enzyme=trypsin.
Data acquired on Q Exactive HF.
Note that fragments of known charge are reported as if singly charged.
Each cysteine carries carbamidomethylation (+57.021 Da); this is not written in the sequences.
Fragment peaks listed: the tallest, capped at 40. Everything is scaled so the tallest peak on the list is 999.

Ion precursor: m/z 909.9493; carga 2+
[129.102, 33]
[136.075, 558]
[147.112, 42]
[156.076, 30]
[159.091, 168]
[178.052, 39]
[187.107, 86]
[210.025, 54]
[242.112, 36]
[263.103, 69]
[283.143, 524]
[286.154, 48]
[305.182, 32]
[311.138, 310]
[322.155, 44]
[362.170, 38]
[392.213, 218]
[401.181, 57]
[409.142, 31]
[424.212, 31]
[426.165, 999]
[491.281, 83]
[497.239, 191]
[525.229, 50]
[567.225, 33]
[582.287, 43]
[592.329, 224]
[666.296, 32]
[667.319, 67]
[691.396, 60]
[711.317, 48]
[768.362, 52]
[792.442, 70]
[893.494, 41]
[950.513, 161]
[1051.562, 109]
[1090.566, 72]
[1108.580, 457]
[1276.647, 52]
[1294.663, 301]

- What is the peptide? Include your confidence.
  #1 YFDVWGTGTTVTVSSAK (confident, 99%)

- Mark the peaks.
  147.112: y1, 305.182: y3, 392.213: y4, 491.281: y5, 592.329: y6, 691.396: y7, 792.442: y8, 893.494: y9, 950.513: y10, 1051.562: y11, 1108.580: y12, 1294.663: y13, 311.138: b2, 426.165: b3, 525.229: b4, 711.317: b5, 129.102: y1-H2O, 1090.566: y12-H2O, 1276.647: y13-H2O, 283.143: a2, 497.239: a4, 187.107: internal VS, 263.103: internal FD, 286.154: internal VW, 362.170: internal FDV, 401.181: internal DVW, 136.075: Imm-Y, 159.091: Imm-W